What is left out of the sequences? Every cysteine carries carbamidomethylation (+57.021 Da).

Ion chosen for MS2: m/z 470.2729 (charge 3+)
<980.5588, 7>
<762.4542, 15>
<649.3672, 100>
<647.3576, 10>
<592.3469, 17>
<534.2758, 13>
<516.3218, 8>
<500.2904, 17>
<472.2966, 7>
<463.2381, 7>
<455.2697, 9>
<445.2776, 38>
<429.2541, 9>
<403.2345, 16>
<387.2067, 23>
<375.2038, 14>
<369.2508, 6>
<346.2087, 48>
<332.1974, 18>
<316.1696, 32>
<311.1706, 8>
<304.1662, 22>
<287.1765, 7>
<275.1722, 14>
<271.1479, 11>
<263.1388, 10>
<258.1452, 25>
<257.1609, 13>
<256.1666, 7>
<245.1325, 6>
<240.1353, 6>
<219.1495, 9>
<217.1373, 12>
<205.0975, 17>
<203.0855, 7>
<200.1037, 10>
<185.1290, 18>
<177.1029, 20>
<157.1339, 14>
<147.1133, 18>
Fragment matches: 147.11 y1 +K, 275.17 y2 +Q, 346.21 y3 +A, 445.28 y4 +V, 592.35 y5 +F, 649.37 y6 +G, 762.45 y7 +L, 980.56 y9 +AF, 185.13 b2 +LA, 316.17 b3 +M, 429.25 b4 +L, 500.29 b5 +A, 647.36 b6 +F, 257.16 y2-H2O, 258.15 y2-NH3, 157.13 a2, 472.30 a5, 177.10 internal GF-CO, 200.10 internal AQ, 203.09 internal AM, 205.10 internal GF, 217.14 internal ML-CO, 245.13 internal ML, 304.17 internal GFV, 332.20 internal LAF, 375.20 internal GFVA, 387.21 internal AMLA, 463.24 internal MLAF
Rank 1: LAMLAFLGFVAQK
Confidence in the match: confident
Modifications: none; Molecular formula: C68H109N15O15S; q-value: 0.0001; Species: Chlamydomonas reinhardtii; Observed mass: 1407.797 Da; Residues whose order the peaks leave open: L1-A2

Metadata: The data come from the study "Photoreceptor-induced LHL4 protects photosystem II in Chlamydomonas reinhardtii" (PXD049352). Sample origin: Chlamydomonas reinhardtii. The digesting enzyme was trypsin. Source instrument: Orbitrap Exploris 480.